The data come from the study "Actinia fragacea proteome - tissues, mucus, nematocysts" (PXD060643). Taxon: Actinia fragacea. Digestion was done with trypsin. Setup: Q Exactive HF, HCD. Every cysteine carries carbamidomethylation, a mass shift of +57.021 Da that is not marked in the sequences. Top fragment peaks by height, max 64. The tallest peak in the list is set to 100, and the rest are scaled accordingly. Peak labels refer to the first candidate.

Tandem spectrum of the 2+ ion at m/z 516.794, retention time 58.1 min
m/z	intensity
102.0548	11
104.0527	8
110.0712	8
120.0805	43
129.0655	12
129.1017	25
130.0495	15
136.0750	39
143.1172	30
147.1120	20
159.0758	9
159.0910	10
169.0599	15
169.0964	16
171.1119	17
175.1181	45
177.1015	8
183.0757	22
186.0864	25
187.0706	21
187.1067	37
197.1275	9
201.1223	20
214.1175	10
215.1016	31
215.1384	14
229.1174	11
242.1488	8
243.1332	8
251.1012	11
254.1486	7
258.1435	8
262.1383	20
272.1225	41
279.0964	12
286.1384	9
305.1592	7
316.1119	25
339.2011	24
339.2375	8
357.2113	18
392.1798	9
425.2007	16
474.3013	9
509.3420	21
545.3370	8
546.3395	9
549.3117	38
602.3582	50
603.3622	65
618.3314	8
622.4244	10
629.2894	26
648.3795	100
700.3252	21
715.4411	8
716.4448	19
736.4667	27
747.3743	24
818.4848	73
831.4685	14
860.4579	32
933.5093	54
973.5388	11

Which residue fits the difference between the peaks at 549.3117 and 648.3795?
The gap is 99.0678, which matches valine (V), residue mass 99.0684.

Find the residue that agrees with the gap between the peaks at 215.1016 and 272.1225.
The two peaks differ by 57.0209; this matches glycine (G), residue mass 57.0215.

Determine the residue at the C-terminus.
Residue: arginine (R).

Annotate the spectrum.
175.1181 y1+, 549.3117 y4+, 648.3795 y5+, 818.4848 y7+, 933.5093 y8+, 215.1016 b2+, 272.1225 b3+, 305.1592 y2-NH3+, 187.1067 a2+, 286.1384 DGI internal, 120.0805 Imm-F

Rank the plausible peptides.
VDGIVNLFR
Est. probability: 99%
Next best: nothing close

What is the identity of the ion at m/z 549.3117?
At m/z 549.3117 the ion is y4+, which denotes the last 4 residues (NLFR), charge 1+.